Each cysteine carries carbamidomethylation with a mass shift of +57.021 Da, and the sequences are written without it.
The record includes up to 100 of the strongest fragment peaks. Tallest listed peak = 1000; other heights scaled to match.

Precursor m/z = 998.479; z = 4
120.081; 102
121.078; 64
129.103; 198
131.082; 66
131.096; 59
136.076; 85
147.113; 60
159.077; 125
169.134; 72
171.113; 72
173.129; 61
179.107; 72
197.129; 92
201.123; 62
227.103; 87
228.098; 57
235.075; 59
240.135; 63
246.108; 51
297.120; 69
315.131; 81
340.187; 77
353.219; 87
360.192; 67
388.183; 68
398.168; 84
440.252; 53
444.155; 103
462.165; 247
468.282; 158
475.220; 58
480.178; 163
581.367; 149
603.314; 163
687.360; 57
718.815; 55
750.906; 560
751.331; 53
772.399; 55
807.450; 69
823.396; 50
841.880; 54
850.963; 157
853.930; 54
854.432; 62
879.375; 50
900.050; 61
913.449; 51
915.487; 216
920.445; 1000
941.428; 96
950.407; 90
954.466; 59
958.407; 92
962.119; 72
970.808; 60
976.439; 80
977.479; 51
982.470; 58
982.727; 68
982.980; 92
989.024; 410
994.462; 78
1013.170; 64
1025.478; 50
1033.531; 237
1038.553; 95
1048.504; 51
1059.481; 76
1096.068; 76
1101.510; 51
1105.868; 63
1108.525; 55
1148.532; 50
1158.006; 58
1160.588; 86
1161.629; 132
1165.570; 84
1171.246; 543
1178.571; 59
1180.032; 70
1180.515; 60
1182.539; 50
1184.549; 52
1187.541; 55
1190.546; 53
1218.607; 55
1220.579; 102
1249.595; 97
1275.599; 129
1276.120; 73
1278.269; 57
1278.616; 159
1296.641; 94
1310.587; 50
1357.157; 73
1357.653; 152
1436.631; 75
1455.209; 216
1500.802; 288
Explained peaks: y8 823.40 | y9 920.45 | y10 1033.53 | y11 1161.63 | y14 1500.80 | y14²⁺ 750.91 | y15²⁺ 807.45 | y16²⁺ 850.96 | y17²⁺ 915.49 | y18²⁺ 989.02 | y19²⁺ 1038.55 | y20²⁺ 1096.07 | y21²⁺ 1160.59 | y24²⁺ 1357.16 | y26²⁺ 1455.21 | y27³⁺ 1013.17 | y29³⁺ 1105.87 | y31³⁺ 1171.25 | y34³⁺ 1278.27 | b2 159.08 | b3 246.11 | b5 480.18 | b12 1278.62 | b17²⁺ 958.41 | b31³⁺ 1148.53 | b3-H2O 228.10 | b4-H2O 315.13 | b5-H2O 462.17 | b21-H2O²⁺ 1180.52 | a2 131.08 | precursor-CH4SO⁴⁺ 982.47 | internal-PV-CO 169.13 | internal-SI-CO 173.13 | internal-PV 197.13 | internal-SI 201.12 | internal-PE 227.10 | internal-SM(+15.99) 235.08 | internal-IPE 340.19 | internal-PVY 360.19 | internal-DKPV 440.25 | internal-PELK 468.28 | internal-PVYD 475.22 | internal-PELKI 581.37 | internal-PVYDK 603.31 | immonium F 120.08 | immonium Y 136.08 | precursor-CH4SO⁴⁺ iso1 982.73 | precursor-CH4SO⁴⁺ iso2 982.98 | y24²⁺ iso1 1357.65
Top hit: SASSM(+15.99)PVYDKPVYDDEDVFESIPELKIPSTSSQSAR
Probability: 99%
Theoretical neutral mass: 3989.8728 Da
Share of listed intensity explained: 67%
Backbone bonds with an ion: 20 of 35
Neutral mass: 3989.887 Da
Residues the ladder does not order: S1-A2, S4-M5, P6-V7, Y8-D9, P11-V12, Y13-D15, P23-L25, S29-S31, S32-R36

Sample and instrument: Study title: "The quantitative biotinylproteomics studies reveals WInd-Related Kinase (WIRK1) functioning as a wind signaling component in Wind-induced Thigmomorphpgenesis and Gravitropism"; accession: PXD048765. Source organism: Arabidopsis thaliana. Sample details: material: aerial parts; treatment: wind 4 m/s for 5 min; genotype: MKK1-TurboID transgenic. Tandem mass spectra were obtained on Orbitrap Fusion Lumos.